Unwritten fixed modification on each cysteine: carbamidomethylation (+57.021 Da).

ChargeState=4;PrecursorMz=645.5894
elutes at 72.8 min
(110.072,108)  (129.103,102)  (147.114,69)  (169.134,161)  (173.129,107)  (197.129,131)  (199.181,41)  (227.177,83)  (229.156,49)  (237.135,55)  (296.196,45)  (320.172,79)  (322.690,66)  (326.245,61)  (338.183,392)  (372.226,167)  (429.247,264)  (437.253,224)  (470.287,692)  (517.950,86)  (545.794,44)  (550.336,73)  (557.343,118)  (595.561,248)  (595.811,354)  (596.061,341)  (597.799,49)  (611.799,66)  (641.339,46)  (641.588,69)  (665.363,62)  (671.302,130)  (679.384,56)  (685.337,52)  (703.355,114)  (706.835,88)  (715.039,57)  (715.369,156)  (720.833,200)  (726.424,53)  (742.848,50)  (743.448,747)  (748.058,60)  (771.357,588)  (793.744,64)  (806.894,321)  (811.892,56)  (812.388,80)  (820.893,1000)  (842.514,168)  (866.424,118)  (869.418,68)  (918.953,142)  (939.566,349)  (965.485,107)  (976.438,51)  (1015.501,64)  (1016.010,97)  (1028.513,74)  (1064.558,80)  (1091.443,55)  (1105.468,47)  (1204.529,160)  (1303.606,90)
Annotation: y_1 +K (147.114) | y_3 +PQ (372.226) | y_4 +G (429.247) | y_5 +K (557.343) | y_6²⁺ +S (322.690) | y_7 +V (743.448) | y_8 +V (842.514) | y_9 +P (939.566) | y_9²⁺ (470.287) | y_13²⁺ (679.384) | y_15³⁺ +GH (517.950) | y_19²⁺ (1015.501) | y_20³⁺ +L (715.039) | y_21³⁺ +V (748.058) | y_22³⁺ +H (793.744) | y_22⁴⁺ (595.561) | b_3 +SLH (338.183) | b_4 +V (437.253) | b_5 +L (550.336) | b_6 +D (665.363) | b_9 +TFD (1028.513) | b_11²⁺ +GH (611.799) | b_12²⁺ +F (685.337) | b_13²⁺ +D (742.848) | b_14²⁺ +G (771.357) | b_15²⁺ +V (820.893) | b_16²⁺ +P (869.418) | b_17²⁺ +V (918.953) | y_1-H2O (129.103) | y_7-NH3 (726.424) | b_3-H2O (320.172) | b_15-H2O²⁺ (811.892) | a_2 (173.129) | parent-NH3⁴⁺ (641.339) | VP-CO internal (169.134) | VP internal (197.129) | HV internal (237.135) | VPV internal (296.196) | immonium H (110.072) | y_22⁴⁺ 13C (595.811) | y_22⁴⁺ 13C2 (596.061) | parent-NH3⁴⁺ 13C (641.588) | b_15-H2O²⁺ 13C (812.388) | y_19²⁺ 13C (1016.010)
Putative peptide: SLHVLDTFDGHFDGVPVVSKGPQK
Certainty: 99%
Calculated mass: 2578.3180 Da
Precursor error: +4.1 ppm
Intensity explained: 80%
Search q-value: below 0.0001
Order taken from the database: S1-L2, T7-D9, G10-H11, P22-Q23

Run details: For digestion, trypsin was used. Instrument = Orbitrap Fusion Lumos; fragmentation = HCD.